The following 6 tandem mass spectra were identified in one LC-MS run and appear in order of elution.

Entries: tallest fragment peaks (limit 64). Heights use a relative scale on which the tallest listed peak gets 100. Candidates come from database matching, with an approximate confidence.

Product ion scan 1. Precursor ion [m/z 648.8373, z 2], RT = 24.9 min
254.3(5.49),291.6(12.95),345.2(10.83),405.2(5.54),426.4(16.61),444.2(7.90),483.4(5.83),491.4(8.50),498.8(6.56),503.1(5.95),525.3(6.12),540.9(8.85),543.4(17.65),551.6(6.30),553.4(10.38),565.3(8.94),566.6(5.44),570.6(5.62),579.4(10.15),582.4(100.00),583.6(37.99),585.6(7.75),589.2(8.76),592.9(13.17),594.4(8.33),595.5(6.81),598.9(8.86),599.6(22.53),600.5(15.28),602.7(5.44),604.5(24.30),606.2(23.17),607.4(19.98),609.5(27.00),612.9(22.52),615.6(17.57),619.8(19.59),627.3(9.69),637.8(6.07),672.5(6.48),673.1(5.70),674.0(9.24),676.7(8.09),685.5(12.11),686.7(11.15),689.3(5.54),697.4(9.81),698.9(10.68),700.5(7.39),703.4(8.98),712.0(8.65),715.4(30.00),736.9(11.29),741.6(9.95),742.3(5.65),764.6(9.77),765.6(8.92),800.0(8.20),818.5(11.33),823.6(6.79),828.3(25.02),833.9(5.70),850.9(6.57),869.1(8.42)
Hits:
1. SEQVVGDPRPGR - 0.99
Modified residues: none
Backbone bonds with an ion: 5 of 11
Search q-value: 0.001
From protein: Ribonuclease Z (rnz, D4GZ88)
Protein's organism: Haloferax volcanii
Order not fixed by the main ion series: S1-E2, G6-D7, P8-R12
Annotation:
254.3(5.49) (unassigned),291.6(12.95) (unassigned),345.2(10.83) (b3),405.2(5.54) (unassigned),426.4(16.61) (b4-H2O),444.2(7.90) (b4),483.4(5.83) (unassigned),491.4(8.50) (unassigned),498.8(6.56) (unassigned),503.1(5.95) (unassigned),525.3(6.12) (b5-H2O),540.9(8.85) (y10²⁺),543.4(17.65) (b5),551.6(6.30) (unassigned),553.4(10.38) (unassigned),565.3(8.94) (unassigned),566.6(5.44) (unassigned),570.6(5.62) (unassigned),579.4(10.15) (unassigned),582.4(100.00) (y5),583.6(37.99) (y5 iso1),585.6(7.75) (unassigned),589.2(8.76) (unassigned),592.9(13.17) (unassigned),594.4(8.33) (unassigned),595.5(6.81) (unassigned),598.9(8.86) (unassigned),599.6(22.53) (unassigned),600.5(15.28) (unassigned),602.7(5.44) (unassigned),604.5(24.30) (unassigned),606.2(23.17) (unassigned),607.4(19.98) (unassigned),609.5(27.00) (unassigned),612.9(22.52) (unassigned),615.6(17.57) (unassigned),619.8(19.59) (unassigned),627.3(9.69) (unassigned),637.8(6.07) (unassigned),672.5(6.48) (unassigned),673.1(5.70) (unassigned),674.0(9.24) (unassigned),676.7(8.09) (unassigned),685.5(12.11) (unassigned),686.7(11.15) (unassigned),689.3(5.54) (unassigned),697.4(9.81) (y6 or b7-H2O),698.9(10.68) (unassigned),700.5(7.39) (unassigned),703.4(8.98) (unassigned),712.0(8.65) (unassigned),715.4(30.00) (b7),736.9(11.29) (unassigned),741.6(9.95) (unassigned),742.3(5.65) (unassigned),764.6(9.77) (unassigned),765.6(8.92) (unassigned),800.0(8.20) (unassigned),818.5(11.33) (unassigned),823.6(6.79) (unassigned),828.3(25.02) (unassigned),833.9(5.70) (unassigned),850.9(6.57) (unassigned),869.1(8.42) (unassigned)

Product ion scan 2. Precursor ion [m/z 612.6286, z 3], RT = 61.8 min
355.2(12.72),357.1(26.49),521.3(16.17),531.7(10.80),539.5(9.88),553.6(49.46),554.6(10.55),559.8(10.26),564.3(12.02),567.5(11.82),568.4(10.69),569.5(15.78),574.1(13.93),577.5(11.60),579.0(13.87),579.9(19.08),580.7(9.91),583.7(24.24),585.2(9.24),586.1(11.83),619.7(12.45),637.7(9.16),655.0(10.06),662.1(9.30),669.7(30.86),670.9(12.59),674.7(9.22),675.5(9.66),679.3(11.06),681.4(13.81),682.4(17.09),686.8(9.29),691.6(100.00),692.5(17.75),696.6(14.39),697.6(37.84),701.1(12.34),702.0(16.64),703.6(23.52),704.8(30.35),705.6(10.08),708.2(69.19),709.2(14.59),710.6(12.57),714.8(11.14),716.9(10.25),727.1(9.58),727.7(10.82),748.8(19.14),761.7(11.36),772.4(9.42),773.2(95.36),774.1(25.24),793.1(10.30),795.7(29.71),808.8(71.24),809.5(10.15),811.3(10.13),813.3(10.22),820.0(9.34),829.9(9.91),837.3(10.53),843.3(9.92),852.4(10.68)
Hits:
1. GYAYFEPNVRGSAGYGK - 0.90
Modified residues: none
Backbone bonds with an ion: 5 of 16
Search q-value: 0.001
Order not fixed by the main ion series: G1-Y2, F5-E6, P7-V9, R10-K17
Annotation:
355.2(12.72) (unassigned),357.1(26.49) (unassigned),521.3(16.17) (b9²⁺),531.7(10.80) (unassigned),539.5(9.88) (unassigned),553.6(49.46) (y11²⁺),554.6(10.55) (unassigned),559.8(10.26) (unassigned),564.3(12.02) (unassigned),567.5(11.82) (unassigned),568.4(10.69) (unassigned),569.5(15.78) (unassigned),574.1(13.93) (unassigned),577.5(11.60) (unassigned),579.0(13.87) (unassigned),579.9(19.08) (unassigned),580.7(9.91) (unassigned),583.7(24.24) (unassigned),585.2(9.24) (unassigned),586.1(11.83) (unassigned),619.7(12.45) (unassigned),637.7(9.16) (unassigned),655.0(10.06) (unassigned),662.1(9.30) (unassigned),669.7(30.86) (unassigned),670.9(12.59) (unassigned),674.7(9.22) (unassigned),675.5(9.66) (unassigned),679.3(11.06) (unassigned),681.4(13.81) (unassigned),682.4(17.09) (unassigned),686.8(9.29) (unassigned),691.6(100.00) (y13²⁺),692.5(17.75) (unassigned),696.6(14.39) (unassigned),697.6(37.84) (unassigned),701.1(12.34) (unassigned),702.0(16.64) (unassigned),703.6(23.52) (unassigned),704.8(30.35) (unassigned),705.6(10.08) (unassigned),708.2(69.19) (unassigned),709.2(14.59) (unassigned),710.6(12.57) (unassigned),714.8(11.14) (unassigned),716.9(10.25) (unassigned),727.1(9.58) (unassigned),727.7(10.82) (unassigned),748.8(19.14) (unassigned),761.7(11.36) (unassigned),772.4(9.42) (unassigned),773.2(95.36) (y14²⁺),774.1(25.24) (unassigned),793.1(10.30) (unassigned),795.7(29.71) (unassigned),808.8(71.24) (y15²⁺),809.5(10.15) (unassigned),811.3(10.13) (unassigned),813.3(10.22) (unassigned),820.0(9.34) (unassigned),829.9(9.91) (unassigned),837.3(10.53) (unassigned),843.3(9.92) (unassigned),852.4(10.68) (unassigned)

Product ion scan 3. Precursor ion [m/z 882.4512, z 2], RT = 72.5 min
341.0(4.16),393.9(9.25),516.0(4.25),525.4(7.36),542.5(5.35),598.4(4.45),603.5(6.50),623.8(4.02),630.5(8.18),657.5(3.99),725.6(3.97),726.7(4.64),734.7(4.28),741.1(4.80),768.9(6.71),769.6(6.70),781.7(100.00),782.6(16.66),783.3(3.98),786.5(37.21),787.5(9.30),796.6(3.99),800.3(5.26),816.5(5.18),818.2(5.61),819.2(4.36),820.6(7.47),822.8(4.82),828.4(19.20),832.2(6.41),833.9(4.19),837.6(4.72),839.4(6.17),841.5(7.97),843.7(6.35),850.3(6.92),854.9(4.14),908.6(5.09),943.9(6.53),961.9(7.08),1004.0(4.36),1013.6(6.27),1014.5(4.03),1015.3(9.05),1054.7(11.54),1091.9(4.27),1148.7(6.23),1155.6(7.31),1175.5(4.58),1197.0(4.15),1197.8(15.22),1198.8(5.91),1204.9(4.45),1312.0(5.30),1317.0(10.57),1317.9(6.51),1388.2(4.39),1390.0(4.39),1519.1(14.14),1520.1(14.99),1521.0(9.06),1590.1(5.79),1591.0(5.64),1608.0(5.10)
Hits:
1. SDAYLALEDGRVVEAR - 0.90
Modified residues: none
Backbone bonds with an ion: 2 of 15
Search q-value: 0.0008
From protein: Carbamoyl phosphate synthase small chain (carA, A0A8T5CVL4)
Protein's organism: Haloferax volcanii
Order not fixed by the main ion series: S1-D2, A3-D9, G10-R16
Annotation:
341.0(4.16) (unassigned),393.9(9.25) (unassigned),516.0(4.25) (unassigned),525.4(7.36) (unassigned),542.5(5.35) (unassigned),598.4(4.45) (unassigned),603.5(6.50) (b6-H2O),623.8(4.02) (unassigned),630.5(8.18) (unassigned),657.5(3.99) (unassigned),725.6(3.97) (unassigned),726.7(4.64) (unassigned),734.7(4.28) (unassigned),741.1(4.80) (unassigned),768.9(6.71) (unassigned),769.6(6.70) (unassigned),781.7(100.00) (y14²⁺),782.6(16.66) (unassigned),783.3(3.98) (unassigned),786.5(37.21) (y7),787.5(9.30) (y7 iso1),796.6(3.99) (unassigned),800.3(5.26) (unassigned),816.5(5.18) (unassigned),818.2(5.61) (unassigned),819.2(4.36) (unassigned),820.6(7.47) (unassigned),822.8(4.82) (unassigned),828.4(19.20) (unassigned),832.2(6.41) (unassigned),833.9(4.19) (unassigned),837.6(4.72) (unassigned),839.4(6.17) (unassigned),841.5(7.97) (unassigned),843.7(6.35) (unassigned),850.3(6.92) (unassigned),854.9(4.14) (unassigned),908.6(5.09) (unassigned),943.9(6.53) (unassigned),961.9(7.08) (unassigned),1004.0(4.36) (unassigned),1013.6(6.27) (y9-NH3),1014.5(4.03) (y9-NH3 iso1),1015.3(9.05) (unassigned),1054.7(11.54) (unassigned),1091.9(4.27) (unassigned),1148.7(6.23) (unassigned),1155.6(7.31) (unassigned),1175.5(4.58) (unassigned),1197.0(4.15) (unassigned),1197.8(15.22) (y11-NH3),1198.8(5.91) (y11-NH3 iso1),1204.9(4.45) (unassigned),1312.0(5.30) (unassigned),1317.0(10.57) (unassigned),1317.9(6.51) (unassigned),1388.2(4.39) (unassigned),1390.0(4.39) (unassigned),1519.1(14.14) (unassigned),1520.1(14.99) (unassigned),1521.0(9.06) (unassigned),1590.1(5.79) (unassigned),1591.0(5.64) (unassigned),1608.0(5.10) (unassigned)

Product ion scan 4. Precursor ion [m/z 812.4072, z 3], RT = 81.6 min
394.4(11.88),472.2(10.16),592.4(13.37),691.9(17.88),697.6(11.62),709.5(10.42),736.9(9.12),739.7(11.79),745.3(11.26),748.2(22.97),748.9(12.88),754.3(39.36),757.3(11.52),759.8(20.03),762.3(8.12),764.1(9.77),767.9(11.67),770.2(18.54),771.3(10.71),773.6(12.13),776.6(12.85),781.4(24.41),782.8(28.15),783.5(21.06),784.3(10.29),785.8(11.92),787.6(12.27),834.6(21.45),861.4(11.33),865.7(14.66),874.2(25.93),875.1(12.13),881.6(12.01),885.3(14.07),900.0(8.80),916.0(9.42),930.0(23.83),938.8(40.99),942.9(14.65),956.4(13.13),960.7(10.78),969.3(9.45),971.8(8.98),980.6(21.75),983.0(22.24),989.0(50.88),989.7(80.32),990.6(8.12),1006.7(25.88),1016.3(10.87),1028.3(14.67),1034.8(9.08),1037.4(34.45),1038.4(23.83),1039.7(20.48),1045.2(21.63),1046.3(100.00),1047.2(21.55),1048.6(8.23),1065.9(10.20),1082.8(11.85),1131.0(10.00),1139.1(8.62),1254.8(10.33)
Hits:
1. ASWNTENAGFRVLSDNLQREK - 0.90
Modified residues: none
Backbone bonds with an ion: 5 of 20
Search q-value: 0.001
From protein: Elongation factor 2 (fusA, A0A558GC71)
Protein's organism: Haloferax volcanii
Order not fixed by the main ion series: A1-S2, T5-A8, G9-L13, S14-K21
Annotation:
394.4(11.88) (unassigned),472.2(10.16) (unassigned),592.4(13.37) (unassigned),691.9(17.88) (unassigned),697.6(11.62) (unassigned),709.5(10.42) (unassigned),736.9(9.12) (unassigned),739.7(11.79) (unassigned),745.3(11.26) (unassigned),748.2(22.97) (unassigned),748.9(12.88) (unassigned),754.3(39.36) (unassigned),757.3(11.52) (unassigned),759.8(20.03) (unassigned),762.3(8.12) (unassigned),764.1(9.77) (unassigned),767.9(11.67) (unassigned),770.2(18.54) (unassigned),771.3(10.71) (unassigned),773.6(12.13) (unassigned),776.6(12.85) (unassigned),781.4(24.41) (y13²⁺),782.8(28.15) (unassigned),783.5(21.06) (unassigned),784.3(10.29) (unassigned),785.8(11.92) (unassigned),787.6(12.27) (unassigned),834.6(21.45) (unassigned),861.4(11.33) (unassigned),865.7(14.66) (unassigned),874.2(25.93) (b8),875.1(12.13) (b8 iso1),881.6(12.01) (unassigned),885.3(14.07) (y7-NH3),900.0(8.80) (unassigned),916.0(9.42) (unassigned),930.0(23.83) (unassigned),938.8(40.99) (y16²⁺ or b17²⁺),942.9(14.65) (unassigned),956.4(13.13) (unassigned),960.7(10.78) (unassigned),969.3(9.45) (unassigned),971.8(8.98) (unassigned),980.6(21.75) (unassigned),983.0(22.24) (unassigned),989.0(50.88) (y17²⁺),989.7(80.32) (y8),990.6(8.12) (y8 iso1),1006.7(25.88) (unassigned),1016.3(10.87) (unassigned),1028.3(14.67) (unassigned),1034.8(9.08) (unassigned),1037.4(34.45) (unassigned),1038.4(23.83) (unassigned),1039.7(20.48) (unassigned),1045.2(21.63) (unassigned),1046.3(100.00) (y18²⁺),1047.2(21.55) (unassigned),1048.6(8.23) (unassigned),1065.9(10.20) (unassigned),1082.8(11.85) (unassigned),1131.0(10.00) (unassigned),1139.1(8.62) (y19²⁺),1254.8(10.33) (unassigned)

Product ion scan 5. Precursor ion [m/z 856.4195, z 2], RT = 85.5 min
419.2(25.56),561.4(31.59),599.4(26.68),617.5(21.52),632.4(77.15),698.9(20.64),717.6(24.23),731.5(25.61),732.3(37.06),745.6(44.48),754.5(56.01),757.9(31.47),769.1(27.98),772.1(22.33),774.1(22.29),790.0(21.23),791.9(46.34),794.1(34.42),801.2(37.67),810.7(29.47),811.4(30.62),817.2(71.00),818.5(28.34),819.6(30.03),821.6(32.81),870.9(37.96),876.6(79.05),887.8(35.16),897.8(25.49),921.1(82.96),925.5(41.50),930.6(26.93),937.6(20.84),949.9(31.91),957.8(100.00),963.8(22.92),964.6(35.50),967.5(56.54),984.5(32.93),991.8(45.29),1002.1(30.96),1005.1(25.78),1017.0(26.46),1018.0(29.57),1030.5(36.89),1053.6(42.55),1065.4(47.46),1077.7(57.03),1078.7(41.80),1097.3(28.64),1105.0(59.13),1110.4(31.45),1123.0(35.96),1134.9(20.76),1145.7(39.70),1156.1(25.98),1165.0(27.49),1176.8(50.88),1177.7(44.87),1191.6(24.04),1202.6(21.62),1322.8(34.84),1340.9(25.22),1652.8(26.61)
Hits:
1. TTGLYVNSMLAGEEAR - 0.90
Modified residues: none
Backbone bonds with an ion: 7 of 15
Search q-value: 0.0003
From protein: Branched-chain-amino-acid aminotransferase (ilvE, A0A6C0URC7)
Protein's organism: Haloferax volcanii
Order not fixed by the main ion series: T1-Y5, G12-R16
Annotation:
419.2(25.56) (unassigned),561.4(31.59) (y5),599.4(26.68) (unassigned),617.5(21.52) (b6-H2O),632.4(77.15) (y6),698.9(20.64) (unassigned),717.6(24.23) (unassigned),731.5(25.61) (b7-H2O),732.3(37.06) (unassigned),745.6(44.48) (y7),754.5(56.01) (unassigned),757.9(31.47) (unassigned),769.1(27.98) (unassigned),772.1(22.33) (unassigned),774.1(22.29) (unassigned),790.0(21.23) (unassigned),791.9(46.34) (unassigned),794.1(34.42) (unassigned),801.2(37.67) (unassigned),810.7(29.47) (unassigned),811.4(30.62) (unassigned),817.2(71.00) (unassigned),818.5(28.34) (b8-H2O),819.6(30.03) (unassigned),821.6(32.81) (unassigned),870.9(37.96) (unassigned),876.6(79.05) (y8),887.8(35.16) (unassigned),897.8(25.49) (unassigned),921.1(82.96) (unassigned),925.5(41.50) (unassigned),930.6(26.93) (unassigned),937.6(20.84) (unassigned),949.9(31.91) (unassigned),957.8(100.00) (unassigned),963.8(22.92) (y9),964.6(35.50) (unassigned),967.5(56.54) (b9),984.5(32.93) (unassigned),991.8(45.29) (unassigned),1002.1(30.96) (unassigned),1005.1(25.78) (unassigned),1017.0(26.46) (unassigned),1018.0(29.57) (unassigned),1030.5(36.89) (unassigned),1053.6(42.55) (unassigned),1065.4(47.46) (unassigned),1077.7(57.03) (y10),1078.7(41.80) (y10 iso1),1097.3(28.64) (unassigned),1105.0(59.13) (unassigned),1110.4(31.45) (unassigned),1123.0(35.96) (unassigned),1134.9(20.76) (unassigned),1145.7(39.70) (unassigned),1156.1(25.98) (unassigned),1165.0(27.49) (unassigned),1176.8(50.88) (y11),1177.7(44.87) (y11 iso1),1191.6(24.04) (b12-NH3),1202.6(21.62) (unassigned),1322.8(34.84) (unassigned),1340.9(25.22) (unassigned),1652.8(26.61) (unassigned)

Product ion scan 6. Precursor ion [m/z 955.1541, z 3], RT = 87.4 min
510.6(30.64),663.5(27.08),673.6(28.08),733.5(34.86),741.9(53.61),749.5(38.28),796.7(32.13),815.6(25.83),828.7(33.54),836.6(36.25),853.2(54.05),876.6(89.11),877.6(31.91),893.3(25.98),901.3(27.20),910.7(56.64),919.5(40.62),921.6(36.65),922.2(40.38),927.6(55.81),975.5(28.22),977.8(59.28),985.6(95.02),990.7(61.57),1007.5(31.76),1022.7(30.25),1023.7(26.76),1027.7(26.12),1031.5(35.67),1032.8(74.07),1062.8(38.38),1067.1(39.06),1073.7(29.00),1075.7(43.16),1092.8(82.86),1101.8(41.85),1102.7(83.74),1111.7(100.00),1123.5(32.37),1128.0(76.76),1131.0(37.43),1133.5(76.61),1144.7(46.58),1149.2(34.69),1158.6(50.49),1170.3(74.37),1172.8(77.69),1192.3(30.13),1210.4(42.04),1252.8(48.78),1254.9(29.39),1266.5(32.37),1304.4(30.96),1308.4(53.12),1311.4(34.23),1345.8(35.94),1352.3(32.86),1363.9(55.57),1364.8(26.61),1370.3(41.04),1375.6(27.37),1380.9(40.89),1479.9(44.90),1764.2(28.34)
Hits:
1. SIFERENPKGIIVQDDGEYAGVIGEK - 0.90
Modified residues: none
Backbone bonds with an ion: 10 of 25
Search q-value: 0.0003
Order not fixed by the main ion series: S1-N7, P8-K9, G17-E18, A20-I23, G24-K26
Annotation:
510.6(30.64) (unassigned),663.5(27.08) (y19³⁺),673.6(28.08) (y7),733.5(34.86) (unassigned),741.9(53.61) (unassigned),749.5(38.28) (unassigned),796.7(32.13) (unassigned),815.6(25.83) (unassigned),828.7(33.54) (unassigned),836.6(36.25) (y8),853.2(54.05) (unassigned),876.6(89.11) (b7),877.6(31.91) (b7 iso1),893.3(25.98) (unassigned),901.3(27.20) (unassigned),910.7(56.64) (unassigned),919.5(40.62) (unassigned),921.6(36.65) (b16²⁺),922.2(40.38) (unassigned),927.6(55.81) (unassigned),975.5(28.22) (unassigned),977.8(59.28) (unassigned),985.6(95.02) (unassigned),990.7(61.57) (unassigned),1007.5(31.76) (unassigned),1022.7(30.25) (y10),1023.7(26.76) (unassigned),1027.7(26.12) (unassigned),1031.5(35.67) (unassigned),1032.8(74.07) (unassigned),1062.8(38.38) (unassigned),1067.1(39.06) (unassigned),1073.7(29.00) (a9),1075.7(43.16) (unassigned),1092.8(82.86) (unassigned),1101.8(41.85) (b9),1102.7(83.74) (unassigned),1111.7(100.00) (unassigned),1123.5(32.37) (unassigned),1128.0(76.76) (unassigned),1131.0(37.43) (unassigned),1133.5(76.61) (unassigned),1144.7(46.58) (unassigned),1149.2(34.69) (unassigned),1158.6(50.49) (b10),1170.3(74.37) (unassigned),1172.8(77.69) (unassigned),1192.3(30.13) (unassigned),1210.4(42.04) (unassigned),1252.8(48.78) (y12),1254.9(29.39) (b11-NH3),1266.5(32.37) (b23²⁺),1304.4(30.96) (unassigned),1308.4(53.12) (unassigned),1311.4(34.23) (unassigned),1345.8(35.94) (unassigned),1352.3(32.86) (unassigned),1363.9(55.57) (unassigned),1364.8(26.61) (unassigned),1370.3(41.04) (unassigned),1375.6(27.37) (unassigned),1380.9(40.89) (y13),1479.9(44.90) (y14),1764.2(28.34) (unassigned)

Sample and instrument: This sample is of Haloferax volcanii origin. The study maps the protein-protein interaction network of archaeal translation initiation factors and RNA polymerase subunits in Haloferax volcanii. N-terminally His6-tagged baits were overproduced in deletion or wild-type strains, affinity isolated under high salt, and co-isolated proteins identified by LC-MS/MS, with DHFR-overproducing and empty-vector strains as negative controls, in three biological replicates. Cleavage enzyme: trypsin. Acquired on LTQ Orbitrap Velos with CID. Fragment m/z values are accurate only to about 0.5.